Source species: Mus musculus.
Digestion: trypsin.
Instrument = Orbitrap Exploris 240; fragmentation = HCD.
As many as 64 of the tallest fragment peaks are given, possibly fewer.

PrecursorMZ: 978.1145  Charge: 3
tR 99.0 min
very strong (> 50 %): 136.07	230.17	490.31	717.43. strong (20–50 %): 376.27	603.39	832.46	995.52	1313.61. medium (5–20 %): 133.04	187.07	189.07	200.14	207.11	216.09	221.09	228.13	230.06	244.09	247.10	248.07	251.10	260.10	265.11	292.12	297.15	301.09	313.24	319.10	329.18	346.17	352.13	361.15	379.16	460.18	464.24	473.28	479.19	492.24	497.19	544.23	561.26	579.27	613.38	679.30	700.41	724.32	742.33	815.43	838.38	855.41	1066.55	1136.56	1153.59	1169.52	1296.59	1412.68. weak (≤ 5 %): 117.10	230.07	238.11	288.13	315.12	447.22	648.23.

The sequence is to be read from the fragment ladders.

From precursor m/z 978.1145 and charge 3+, the neutral mass comes to 2931.322 Da.

y series, reading in from the C-terminus, initial value water plus a proton (19.018):
y1 376.27: +357.25 = K(+229.16)
y2 490.31: +114.04 = N
y3 603.39: +113.08 = L/I
y4 717.43: +114.04 = N
y5 832.46: +115.03 = D
y6 995.52: +163.06 = Y
y7 1066.55: +71.03 = A
y8 1153.59: +87.04 = S
y9 1313.61: +160.02 = C(+57.02)
y10 1412.68: +99.07 = V
Step from the final y ion to the whole peptide (MH+): 1519.65 = a gap (residues unknown)

Reading from the N-terminal end, the b series starts at a proton (1.007):
b2 265.11: +264.10 = a gap that could be T + Y
b3 379.16: +114.05 = N
b4 492.24: +113.08 = L/I
b5 579.27: +87.03 = S
b6 742.33: +163.06 = Y
b7 855.41: +113.08 = L/I
b(n) 1169.52: +314.11 = a gap (residues unknown)

Across the two ladders, b 1169.52 to the complement of y 1412.68: 351.14 = a gap (residues unknown)

These steps get as far as {264.10}NLSYL{314.11}{351.14}VC[Carbamidomethyl]SAYDNLNK[TMT6plex], leaving the gaps open. Each L may be isoleucine.

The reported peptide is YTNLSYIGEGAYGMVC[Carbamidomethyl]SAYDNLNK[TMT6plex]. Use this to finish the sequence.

264.10: YT, 264.111 by calculation
314.11: GEGA, 314.123 by calculation
351.14: YGM, 351.125 by calculation
The whole peptide comes to 2931.362 Da, against 2931.322 measured.

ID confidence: secure, 99%
Ions assigned: 376.27 = y1; 490.31 = y2; 603.39 = y3; 717.43 = y4; 832.46 = y5; 995.52 = y6; 1066.55 = y7; 1153.59 = y8; 1313.61 = y9; 1412.68 = y10; 265.11 = b2; 379.16 = b3; 492.24 = b4; 579.27 = b5; 742.33 = b6; 855.41 = b7; 1169.52 = b11; 473.28 = y2-NH3; 700.41 = y4-NH3; 815.43 = y5-NH3; 1136.56 = y8-NH3; 1296.59 = y9-NH3; 247.10 = b2-H2O; 361.15 = b3-H2O; 561.26 = b5-H2O; 724.32 = b6-H2O; 838.38 = b7-NH3; 464.24 = a4; 187.07 = internal GE; 189.07 = internal GM; 200.14 = internal NL-CO; 216.09 = internal TN; 221.09 = internal YG; 228.13 = internal NL; 230.06 = internal C[Carbamidomethyl]S-H2O; 230.07 = internal DN; 244.09 = internal GEG; 248.07 = internal C[Carbamidomethyl]S; 251.10 = internal SY; 260.10 = internal VC[Carbamidomethyl]; 288.13 = internal GMV; 292.12 = internal GAY; 301.09 = internal C[Carbamidomethyl]SA-H2O; 315.12 = internal GEGA; 319.10 = internal C[Carbamidomethyl]SA; 329.18 = internal TNL; 352.13 = internal YGM; 133.04 = Imm-C(cam); 136.07 = Imm-Y; 230.17 = tag ion